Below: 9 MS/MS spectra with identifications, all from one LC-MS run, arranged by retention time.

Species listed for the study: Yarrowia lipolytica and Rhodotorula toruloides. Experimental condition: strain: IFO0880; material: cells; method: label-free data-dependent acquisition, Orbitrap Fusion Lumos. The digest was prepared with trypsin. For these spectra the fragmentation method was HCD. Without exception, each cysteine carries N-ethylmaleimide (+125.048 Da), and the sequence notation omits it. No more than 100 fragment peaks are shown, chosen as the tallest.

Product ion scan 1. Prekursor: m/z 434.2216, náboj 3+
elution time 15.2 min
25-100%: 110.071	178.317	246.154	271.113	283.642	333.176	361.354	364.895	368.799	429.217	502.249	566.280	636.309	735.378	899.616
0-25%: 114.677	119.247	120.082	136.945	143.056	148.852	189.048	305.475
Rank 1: RGSQHVFQDAR (90%)
Mods: none | Theoretical neutral mass: 1299.6432 Da | Bonds covered: 4 of 10 | Neutral mass: 1299.643 Da
Peak labels:
| m/z | ion |
|---|---|
| 636.309 | y5 |
| 283.642 | b5++ |
| 246.154 | y2 |
| 566.280 | b5 |
| 429.217 | b4 |
| 110.071 | immonium H |
| 735.378 | y6 |
| 333.176 | b6++ |
| 120.082 | immonium F |

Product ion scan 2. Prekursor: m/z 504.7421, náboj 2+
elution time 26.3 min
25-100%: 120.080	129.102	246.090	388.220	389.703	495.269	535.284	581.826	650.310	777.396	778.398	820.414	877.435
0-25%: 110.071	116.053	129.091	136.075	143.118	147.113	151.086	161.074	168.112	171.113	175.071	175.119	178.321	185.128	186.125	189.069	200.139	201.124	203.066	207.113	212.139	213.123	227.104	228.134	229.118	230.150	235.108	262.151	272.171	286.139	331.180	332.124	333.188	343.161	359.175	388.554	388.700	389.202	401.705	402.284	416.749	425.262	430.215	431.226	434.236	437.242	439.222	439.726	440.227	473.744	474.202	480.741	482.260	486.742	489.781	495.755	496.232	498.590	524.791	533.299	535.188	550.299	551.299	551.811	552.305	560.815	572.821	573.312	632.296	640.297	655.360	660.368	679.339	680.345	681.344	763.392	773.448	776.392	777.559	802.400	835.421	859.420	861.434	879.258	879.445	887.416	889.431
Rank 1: MGGLDTTASR (99%)
Mods: none | Theoretical neutral mass: 1007.4706 Da | Bonds covered: 9 of 9 | Neutral mass: 1007.470 Da
Peak labels:
| m/z | ion |
|---|---|
| 877.435 | y9 |
| 650.310 | y6 |
| 820.414 | y8 |
| 535.284 | y5 |
| 246.090 | b3 |
| 331.180 | a4 |
| 189.069 | b2 |
| 434.236 | y4 |
| 763.392 | y7 |
| 175.119 | y1 |
| 333.188 | y3 |
| 474.202 | b5 |
| 161.074 | a2 |
| 632.296 | y6-H2O |
| 343.161 | int. GGLD |
| 359.175 | b4 |
| 262.151 | y2 |
| 859.420 | y9-H2O |
| 496.232 | precursor-NH3++ |
| 228.134 | int. GGL |
| 430.215 | y9-H2O++ |
| 439.222 | y9++ |
| 401.705 | y8-H2O++ |
| 286.139 | int. GLD |
| 802.400 | y8-H2O |

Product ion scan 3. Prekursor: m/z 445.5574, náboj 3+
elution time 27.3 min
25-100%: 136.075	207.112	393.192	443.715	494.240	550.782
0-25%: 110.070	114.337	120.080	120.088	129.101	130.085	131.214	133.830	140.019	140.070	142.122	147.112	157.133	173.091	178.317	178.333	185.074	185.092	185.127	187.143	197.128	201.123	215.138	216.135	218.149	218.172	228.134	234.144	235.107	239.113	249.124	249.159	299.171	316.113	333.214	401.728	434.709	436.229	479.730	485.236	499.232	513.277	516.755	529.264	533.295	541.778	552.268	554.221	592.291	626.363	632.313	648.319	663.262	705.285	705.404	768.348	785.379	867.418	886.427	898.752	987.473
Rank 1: AYLTTHDAEVSK (99%)
Mods: none | Theoretical neutral mass: 1333.6514 Da | Bonds covered: 10 of 11 | Neutral mass: 1333.650 Da
Peak labels:
| m/z | ion |
|---|---|
| 207.112 | a2 |
| 136.075 | immonium Y |
| 550.782 | y10++ |
| 494.240 | y9++ |
| 443.715 | y8++ |
| 393.192 | y7++ |
| 886.427 | y8 |
| 147.112 | y1 |
| 648.319 | y6 |
| 541.778 | y10-H2O++ |
| 785.379 | y7 |
| 632.313 | y11++ |
| 234.144 | y2 |
| 235.107 | b2 |
| 129.101 | y1-H2O |
| 987.473 | y9 |
| 130.085 | y1-NH3 |
| 768.348 | y7-NH3 |
| 110.070 | immonium H |
| 533.295 | y5 |
| 216.135 | y2-H2O |
| 485.236 | y9-H2O++ |
| 434.709 | y8-H2O++ |
| 197.128 | int. LT-H2O |
| 215.138 | int. LT |
| 333.214 | y3 |
| 239.113 | int. TH |
| 187.143 | int. LT-CO |
| 316.113 | int. DAE |

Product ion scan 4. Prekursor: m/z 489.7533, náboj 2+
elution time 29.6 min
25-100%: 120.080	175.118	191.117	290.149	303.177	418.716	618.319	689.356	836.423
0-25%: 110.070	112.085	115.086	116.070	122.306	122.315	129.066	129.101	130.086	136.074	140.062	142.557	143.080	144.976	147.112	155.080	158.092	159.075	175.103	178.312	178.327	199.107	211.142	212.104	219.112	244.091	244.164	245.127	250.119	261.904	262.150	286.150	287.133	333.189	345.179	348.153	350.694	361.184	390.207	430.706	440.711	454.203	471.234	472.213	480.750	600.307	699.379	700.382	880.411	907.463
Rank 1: AAFAEVQSR (99%)
Mods: none | Theoretical neutral mass: 977.4930 Da | Bonds covered: 7 of 8 | Neutral mass: 977.492 Da
Peak labels:
| m/z | ion |
|---|---|
| 689.356 | y6 |
| 618.319 | y5 |
| 120.080 | immonium F |
| 836.423 | y7 |
| 175.118 | y1 |
| 418.716 | y7++ |
| 290.149 | b3 |
| 191.117 | int. AF-CO |
| 219.112 | int. AF |
| 390.207 | y3 |
| 472.213 | b5-H2O |
| 115.086 | a2 |
| 143.080 | b2 |
| 245.127 | y2-NH3 |
| 158.092 | y1-NH3 |
| 348.153 | int. FAE |
| 262.150 | y2 |
| 361.184 | b4 |
| 600.307 | y5-H2O |
| 333.189 | a4 |
| 907.463 | y8 |
| 345.179 | y6++ |
| 480.750 | precursor-H2O++ |
| 112.085 | immonium R-NH3 |

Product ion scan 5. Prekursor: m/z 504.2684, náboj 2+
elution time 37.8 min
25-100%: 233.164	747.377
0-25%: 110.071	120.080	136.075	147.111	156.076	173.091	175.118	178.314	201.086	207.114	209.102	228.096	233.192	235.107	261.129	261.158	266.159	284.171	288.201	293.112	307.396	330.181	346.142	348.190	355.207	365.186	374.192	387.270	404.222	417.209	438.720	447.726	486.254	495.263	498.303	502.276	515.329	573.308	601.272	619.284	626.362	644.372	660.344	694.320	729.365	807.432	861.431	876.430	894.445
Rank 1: LFSSAFAHK (99%)
Mods: none | Theoretical neutral mass: 1006.5236 Da | Bonds covered: 8 of 8 | Neutral mass: 1006.522 Da
Peak labels:
| m/z | ion |
|---|---|
| 747.377 | y7 |
| 233.164 | a2 |
| 894.445 | y8 |
| 120.080 | immonium F |
| 261.158 | b2 |
| 660.344 | y6 |
| 447.726 | y8++ |
| 495.263 | precursor-H2O++ |
| 284.171 | y2 |
| 573.308 | y5 |
| 729.365 | y7-H2O |
| 365.186 | y7-H2O++ |
| 374.192 | y7++ |
| 502.276 | y4 |
| 355.207 | y3 |
| 438.720 | y8-H2O++ |
| 266.159 | y2-H2O |
| 876.430 | y8-H2O |
| 348.190 | b3 |
| 147.111 | y1 |
| 110.071 | immonium H |
| 235.107 | int. FS |
| 330.181 | b3-H2O |
| 209.102 | int. AH |
| 417.209 | b4-H2O |
| 207.114 | int. FS-CO |

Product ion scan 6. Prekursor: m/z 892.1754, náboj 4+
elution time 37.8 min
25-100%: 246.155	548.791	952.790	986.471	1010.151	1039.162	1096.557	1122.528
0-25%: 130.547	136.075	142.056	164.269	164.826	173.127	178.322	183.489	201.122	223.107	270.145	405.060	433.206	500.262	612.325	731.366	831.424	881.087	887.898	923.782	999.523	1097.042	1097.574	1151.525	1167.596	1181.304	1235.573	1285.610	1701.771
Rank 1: LSSYSATSQAYSQPQHHQPYHAPPAAAQSLDAR (90%)
Mods: none | Theoretical neutral mass: 3564.6771 Da | Bonds covered: 15 of 32 | Neutral mass: 3564.672 Da
Peak labels:
| m/z | ion |
|---|---|
| 1096.557 | y11 |
| 1039.162 | y29+++ |
| 548.791 | y11++ |
| 986.471 | y27+++ |
| 246.155 | y2 |
| 952.790 | y26+++ |
| 1122.528 | y31+++ |
| 1010.151 | y28+++ |
| 1151.525 | y32+++ |
| 1235.573 | b22++ |
| 270.145 | b3-H2O |
| 881.087 | y24+++ |
| 1167.596 | y12 |
| 923.782 | y25+++ |
| 1285.610 | y23++ |
| 500.262 | y10++ |
| 999.523 | y10 |
| 136.075 | immonium Y |
| 731.366 | y20+++ |
| 201.122 | b2 |
| 831.424 | y8 |
| 433.206 | b4-H2O |
| 173.127 | a2 |

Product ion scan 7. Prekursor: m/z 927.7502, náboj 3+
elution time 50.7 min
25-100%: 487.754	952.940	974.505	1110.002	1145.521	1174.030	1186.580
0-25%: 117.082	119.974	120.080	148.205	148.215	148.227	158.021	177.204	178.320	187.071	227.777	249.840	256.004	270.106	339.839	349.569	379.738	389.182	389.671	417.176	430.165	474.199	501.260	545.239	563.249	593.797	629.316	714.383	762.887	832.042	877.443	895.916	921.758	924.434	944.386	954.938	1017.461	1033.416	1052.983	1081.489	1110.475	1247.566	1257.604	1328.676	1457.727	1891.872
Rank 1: EGTFGAGGAEGGGFEEAAPDPYGRPQEK (99%)
Mods: none | Theoretical neutral mass: 2780.2314 Da | Bonds covered: 18 of 27 | Neutral mass: 2780.229 Da
Peak labels:
| m/z | ion |
|---|---|
| 1110.002 | y22++ |
| 1174.030 | y24++ |
| 974.505 | y8 |
| 1186.580 | y10 |
| 1145.521 | y23++ |
| 487.754 | y8++ |
| 952.940 | y18++ |
| 1017.461 | y19++ |
| 474.199 | b5-H2O |
| 1247.566 | y25++ |
| 1081.489 | y21++ |
| 120.080 | immonium F |
| 593.797 | y10++ |
| 832.042 | y25+++ |
| 921.758 | precursor-H2O+++ |
| 1052.983 | y20++ |
| 1257.604 | y11 |
| 1328.676 | y12 |
| 417.176 | b4-H2O |
| 545.239 | b6-H2O |
| 924.434 | y17++ |
| 895.916 | y16++ |
| 270.106 | b3-H2O |
| 714.383 | y6 |
| 563.249 | b6 |
| 187.071 | b2 |
| 501.260 | y4 |
| 629.316 | y11++ |
| 877.443 | y7 |

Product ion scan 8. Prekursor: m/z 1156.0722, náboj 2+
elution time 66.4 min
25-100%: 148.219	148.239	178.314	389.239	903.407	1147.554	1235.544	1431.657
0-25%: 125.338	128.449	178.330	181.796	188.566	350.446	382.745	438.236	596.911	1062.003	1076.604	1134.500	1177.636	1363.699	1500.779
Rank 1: (-17.03)-QNIVQMNHADTPVYQTVIEK (90%)
Mods: cyclisation to pyroglutamate on the N-terminus | Theoretical neutral mass: 2310.1314 Da | Bonds covered: 7 of 19 | Neutral mass: 2310.130 Da
Peak labels:
| m/z | ion |
|---|---|
| 1235.544 | b11 |
| 389.239 | y3 |
| 1147.554 | precursor-NH3++ |
| 903.407 | b16-H2O++ |
| 1431.657 | b13 |
| 1363.699 | y12 |
| 1177.636 | y10 |
| 1076.604 | y9 |
| 1134.500 | b10 |
| 1500.779 | y13 |
| 438.236 | b4 |

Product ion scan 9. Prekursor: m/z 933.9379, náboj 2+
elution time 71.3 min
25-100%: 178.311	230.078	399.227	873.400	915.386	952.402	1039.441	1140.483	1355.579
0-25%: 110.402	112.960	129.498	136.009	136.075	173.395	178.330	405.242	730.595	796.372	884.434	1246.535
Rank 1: GLLDIGSATSPSFSDDER (90%)
Mods: none | Theoretical neutral mass: 1865.8643 Da | Bonds covered: 5 of 17 | Neutral mass: 1865.861 Da
Peak labels:
| m/z | ion |
|---|---|
| 1355.579 | y13 |
| 952.402 | y8 |
| 399.227 | b4 |
| 1140.483 | y10 |
| 1039.441 | y9 |